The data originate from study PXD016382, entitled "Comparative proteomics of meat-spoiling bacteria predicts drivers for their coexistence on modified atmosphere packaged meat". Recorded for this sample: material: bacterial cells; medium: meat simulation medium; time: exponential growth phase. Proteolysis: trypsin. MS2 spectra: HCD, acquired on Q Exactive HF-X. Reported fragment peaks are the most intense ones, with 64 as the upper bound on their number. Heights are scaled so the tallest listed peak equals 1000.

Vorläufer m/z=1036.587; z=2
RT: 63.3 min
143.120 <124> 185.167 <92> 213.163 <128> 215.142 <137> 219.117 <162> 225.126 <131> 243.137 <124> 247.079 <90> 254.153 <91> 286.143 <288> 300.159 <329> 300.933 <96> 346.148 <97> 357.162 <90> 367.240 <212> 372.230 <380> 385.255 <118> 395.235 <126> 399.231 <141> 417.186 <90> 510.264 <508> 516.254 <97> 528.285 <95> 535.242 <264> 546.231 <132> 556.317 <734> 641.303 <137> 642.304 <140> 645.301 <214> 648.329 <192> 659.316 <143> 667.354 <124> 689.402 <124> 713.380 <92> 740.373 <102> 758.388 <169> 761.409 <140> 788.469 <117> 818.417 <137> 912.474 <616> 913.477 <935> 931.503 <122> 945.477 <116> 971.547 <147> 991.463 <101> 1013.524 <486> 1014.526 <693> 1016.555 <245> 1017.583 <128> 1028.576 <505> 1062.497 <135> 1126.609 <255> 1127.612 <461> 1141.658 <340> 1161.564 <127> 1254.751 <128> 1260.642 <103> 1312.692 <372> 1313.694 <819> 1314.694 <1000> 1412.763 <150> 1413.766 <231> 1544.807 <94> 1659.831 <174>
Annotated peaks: 535.242 is y5; 648.329 is y6; 761.409 is y7; 971.547 is y9; 1028.576 is y10; 1141.658 is y11; 1254.751 is y12; 219.117 is b2; 818.417 is b8; 931.503 is b9; 913.477 is b9-H2O
Sequence: AFISGDVQILGPIIIGEDSK
Estimated confidence: strong, 90%
Close rivals: n/a
Modified residues: none
Calculated mass: 2071.1201 Da
Neutral mass: 2071.159 Da
Order not fixed by the main ion series: A1-F2, I3-Q8, P12-I13, G16-K20
Probable co-eluting peptide: ELGIDMVWLTPMQPSPQK, 2+, precursor 1035.54. Ions: 243.137 is b2; 300.159 is b3; 372.230 is y3; 556.317 is y5; 659.316 is b6; 758.388 is b7; 912.474 is y8; 1013.524 is y9; 1126.609 is y10; 1312.692 is y11